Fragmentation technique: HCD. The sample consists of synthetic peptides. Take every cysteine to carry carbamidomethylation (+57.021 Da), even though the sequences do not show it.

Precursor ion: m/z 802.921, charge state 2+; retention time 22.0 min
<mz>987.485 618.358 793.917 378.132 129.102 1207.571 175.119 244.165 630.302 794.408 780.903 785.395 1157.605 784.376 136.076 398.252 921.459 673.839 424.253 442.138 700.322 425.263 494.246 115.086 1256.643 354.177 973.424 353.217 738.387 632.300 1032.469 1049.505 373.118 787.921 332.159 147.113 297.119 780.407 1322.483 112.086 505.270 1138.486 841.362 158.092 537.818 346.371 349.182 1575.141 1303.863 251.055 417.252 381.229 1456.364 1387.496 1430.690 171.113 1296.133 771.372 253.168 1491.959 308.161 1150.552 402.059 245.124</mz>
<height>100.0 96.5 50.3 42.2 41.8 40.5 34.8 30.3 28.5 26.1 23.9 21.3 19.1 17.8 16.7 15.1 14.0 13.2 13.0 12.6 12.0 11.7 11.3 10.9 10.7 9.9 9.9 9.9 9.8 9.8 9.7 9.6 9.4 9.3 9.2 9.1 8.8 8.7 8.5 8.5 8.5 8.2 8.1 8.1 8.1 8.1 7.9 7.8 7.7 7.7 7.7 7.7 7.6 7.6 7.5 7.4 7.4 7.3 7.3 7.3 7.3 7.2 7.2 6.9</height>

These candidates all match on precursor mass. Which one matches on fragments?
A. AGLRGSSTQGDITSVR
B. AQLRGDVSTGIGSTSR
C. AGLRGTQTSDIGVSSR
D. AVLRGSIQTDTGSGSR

The answer is AGLRGTQTSDIGVSSR, option C. b and y ions matched in the spectrum: 4 for A, 1 for B, 13 for C and 2 for D.

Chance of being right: 99%
Marked peaks:
- Imm-R-NH3, 112.086
- y(1)-NH3, 158.092
- internal-GL, 171.113
- y(1), 175.119
- y(2)-NH3, 245.124
- y(3)-NH3, 332.159
- y(3), 349.182
- b(4)-NH3, 381.229
- b(4), 398.252
- b(10)^2+, 494.246
- y(5), 505.270
- y(6), 618.358
- y(13)-NH3^2+, 673.839
- parent-H2O^2+, 793.917
- parent-NH3^2+, 794.408
- y(9), 921.459
- b(10), 987.485
- y(10), 1049.505
- y(11), 1150.552
- b(12), 1157.605
- y(12), 1207.571
- b(13), 1256.643